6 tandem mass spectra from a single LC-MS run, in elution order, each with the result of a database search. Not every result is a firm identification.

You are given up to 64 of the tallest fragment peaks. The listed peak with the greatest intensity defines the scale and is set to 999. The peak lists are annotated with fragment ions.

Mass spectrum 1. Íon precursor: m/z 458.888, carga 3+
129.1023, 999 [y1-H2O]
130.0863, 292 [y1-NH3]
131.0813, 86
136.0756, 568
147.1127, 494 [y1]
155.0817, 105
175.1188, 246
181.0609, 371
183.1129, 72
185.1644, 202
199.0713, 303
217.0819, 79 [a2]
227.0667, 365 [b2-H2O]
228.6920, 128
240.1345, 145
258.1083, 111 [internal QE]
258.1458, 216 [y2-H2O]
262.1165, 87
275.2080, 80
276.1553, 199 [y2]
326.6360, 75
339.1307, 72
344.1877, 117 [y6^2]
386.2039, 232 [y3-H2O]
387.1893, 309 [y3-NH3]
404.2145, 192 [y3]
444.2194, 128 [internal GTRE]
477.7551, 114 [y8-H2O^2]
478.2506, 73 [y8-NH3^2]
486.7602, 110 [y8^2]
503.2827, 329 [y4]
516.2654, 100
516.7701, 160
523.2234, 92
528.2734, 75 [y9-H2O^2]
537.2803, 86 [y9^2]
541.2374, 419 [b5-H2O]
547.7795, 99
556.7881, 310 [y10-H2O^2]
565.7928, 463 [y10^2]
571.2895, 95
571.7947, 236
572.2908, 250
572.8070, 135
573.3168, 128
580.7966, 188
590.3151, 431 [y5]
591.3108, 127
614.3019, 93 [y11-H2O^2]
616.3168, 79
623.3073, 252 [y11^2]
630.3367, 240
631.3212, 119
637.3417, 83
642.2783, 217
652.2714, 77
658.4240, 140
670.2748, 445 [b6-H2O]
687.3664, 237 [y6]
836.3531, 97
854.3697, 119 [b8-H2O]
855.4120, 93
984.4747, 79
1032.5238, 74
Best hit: EDGTREPSVQEK, probability 99%

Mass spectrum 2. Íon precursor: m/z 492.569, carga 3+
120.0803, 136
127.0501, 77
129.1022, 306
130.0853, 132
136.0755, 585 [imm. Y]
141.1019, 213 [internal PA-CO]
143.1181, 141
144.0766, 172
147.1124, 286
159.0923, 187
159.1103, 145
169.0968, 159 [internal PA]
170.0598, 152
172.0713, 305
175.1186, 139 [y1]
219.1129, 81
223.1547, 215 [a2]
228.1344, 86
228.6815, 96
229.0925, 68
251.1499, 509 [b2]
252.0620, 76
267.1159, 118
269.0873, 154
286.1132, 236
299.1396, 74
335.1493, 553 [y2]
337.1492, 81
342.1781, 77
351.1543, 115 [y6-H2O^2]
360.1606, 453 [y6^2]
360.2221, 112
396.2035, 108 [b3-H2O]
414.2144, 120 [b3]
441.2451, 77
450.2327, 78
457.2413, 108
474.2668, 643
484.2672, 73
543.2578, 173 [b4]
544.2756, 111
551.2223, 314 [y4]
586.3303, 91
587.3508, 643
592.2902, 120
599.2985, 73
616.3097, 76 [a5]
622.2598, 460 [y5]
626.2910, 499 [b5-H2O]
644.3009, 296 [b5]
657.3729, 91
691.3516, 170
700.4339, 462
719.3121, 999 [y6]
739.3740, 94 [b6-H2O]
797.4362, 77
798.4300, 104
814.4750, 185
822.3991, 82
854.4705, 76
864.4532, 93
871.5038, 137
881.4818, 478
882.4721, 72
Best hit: HLYETIPATDC[Carbamidomethyl]R, probability 99%

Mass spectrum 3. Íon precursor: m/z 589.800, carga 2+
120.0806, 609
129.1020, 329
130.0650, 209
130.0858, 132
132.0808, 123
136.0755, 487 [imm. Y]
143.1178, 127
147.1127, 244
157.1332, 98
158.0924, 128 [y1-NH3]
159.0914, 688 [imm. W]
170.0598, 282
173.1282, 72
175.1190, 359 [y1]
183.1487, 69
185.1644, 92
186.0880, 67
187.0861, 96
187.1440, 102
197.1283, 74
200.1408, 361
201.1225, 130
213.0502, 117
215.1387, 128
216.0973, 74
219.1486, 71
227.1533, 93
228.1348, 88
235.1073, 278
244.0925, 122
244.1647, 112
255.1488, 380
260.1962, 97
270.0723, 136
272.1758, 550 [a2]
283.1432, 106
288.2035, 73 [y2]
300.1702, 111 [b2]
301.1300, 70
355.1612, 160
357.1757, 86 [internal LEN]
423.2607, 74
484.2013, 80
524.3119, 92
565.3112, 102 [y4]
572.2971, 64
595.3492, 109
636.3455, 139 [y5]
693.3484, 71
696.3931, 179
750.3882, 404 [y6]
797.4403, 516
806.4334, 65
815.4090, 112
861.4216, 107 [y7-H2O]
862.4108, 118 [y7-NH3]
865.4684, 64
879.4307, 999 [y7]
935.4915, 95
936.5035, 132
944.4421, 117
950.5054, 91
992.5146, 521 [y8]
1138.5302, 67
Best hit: WLENANYLR, probability 99%

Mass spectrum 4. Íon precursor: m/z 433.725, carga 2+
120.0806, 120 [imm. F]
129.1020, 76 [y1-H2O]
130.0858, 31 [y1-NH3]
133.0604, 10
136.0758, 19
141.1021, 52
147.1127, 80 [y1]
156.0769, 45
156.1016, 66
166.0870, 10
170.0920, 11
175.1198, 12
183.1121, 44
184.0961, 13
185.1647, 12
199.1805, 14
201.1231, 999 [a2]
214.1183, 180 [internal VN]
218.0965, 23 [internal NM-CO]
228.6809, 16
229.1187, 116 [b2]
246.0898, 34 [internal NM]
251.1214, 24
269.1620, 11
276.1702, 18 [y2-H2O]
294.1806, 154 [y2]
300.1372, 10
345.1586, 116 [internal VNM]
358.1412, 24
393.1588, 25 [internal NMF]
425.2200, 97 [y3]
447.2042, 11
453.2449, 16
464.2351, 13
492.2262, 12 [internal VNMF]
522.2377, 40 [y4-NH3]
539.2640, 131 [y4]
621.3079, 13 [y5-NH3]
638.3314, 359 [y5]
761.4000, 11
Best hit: DIVNMFK, probability 85% or other, probability 15%

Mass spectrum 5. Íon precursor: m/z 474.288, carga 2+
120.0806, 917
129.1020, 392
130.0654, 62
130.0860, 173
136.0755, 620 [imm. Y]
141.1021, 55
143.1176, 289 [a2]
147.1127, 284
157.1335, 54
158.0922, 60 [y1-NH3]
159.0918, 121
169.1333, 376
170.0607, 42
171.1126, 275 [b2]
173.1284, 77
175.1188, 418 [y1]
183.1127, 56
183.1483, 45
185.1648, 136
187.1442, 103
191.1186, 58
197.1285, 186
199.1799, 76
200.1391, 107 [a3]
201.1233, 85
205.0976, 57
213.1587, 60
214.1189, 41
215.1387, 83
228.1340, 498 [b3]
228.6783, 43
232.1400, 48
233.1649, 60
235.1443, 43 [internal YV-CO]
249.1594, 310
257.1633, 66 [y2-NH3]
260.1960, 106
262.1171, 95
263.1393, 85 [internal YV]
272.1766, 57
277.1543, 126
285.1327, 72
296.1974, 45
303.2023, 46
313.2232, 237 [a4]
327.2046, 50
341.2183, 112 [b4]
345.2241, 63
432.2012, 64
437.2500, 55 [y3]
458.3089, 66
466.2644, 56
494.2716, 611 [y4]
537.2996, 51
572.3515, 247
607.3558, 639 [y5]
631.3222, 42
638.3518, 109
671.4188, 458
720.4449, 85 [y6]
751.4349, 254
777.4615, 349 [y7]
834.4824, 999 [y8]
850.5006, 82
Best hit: LGGLLGYVR, probability 98%

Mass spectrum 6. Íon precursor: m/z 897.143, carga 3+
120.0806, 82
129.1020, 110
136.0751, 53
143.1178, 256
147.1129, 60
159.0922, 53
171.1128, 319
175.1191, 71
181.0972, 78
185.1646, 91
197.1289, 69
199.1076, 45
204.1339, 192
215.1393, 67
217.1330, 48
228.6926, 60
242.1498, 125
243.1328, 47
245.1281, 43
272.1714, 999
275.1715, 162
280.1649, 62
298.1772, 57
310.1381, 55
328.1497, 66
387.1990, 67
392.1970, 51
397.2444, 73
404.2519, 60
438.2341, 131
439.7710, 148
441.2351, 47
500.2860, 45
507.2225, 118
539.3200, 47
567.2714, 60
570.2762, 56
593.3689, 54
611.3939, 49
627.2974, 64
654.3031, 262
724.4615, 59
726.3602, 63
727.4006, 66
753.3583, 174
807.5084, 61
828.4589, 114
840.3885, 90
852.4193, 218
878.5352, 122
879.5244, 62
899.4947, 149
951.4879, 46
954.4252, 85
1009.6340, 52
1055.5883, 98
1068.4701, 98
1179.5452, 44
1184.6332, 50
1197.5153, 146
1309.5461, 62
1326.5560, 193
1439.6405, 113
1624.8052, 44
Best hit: unassigned

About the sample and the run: The digest was prepared with trypsin. Acquisition details: instrument Q Exactive HF, fragmentation HCD.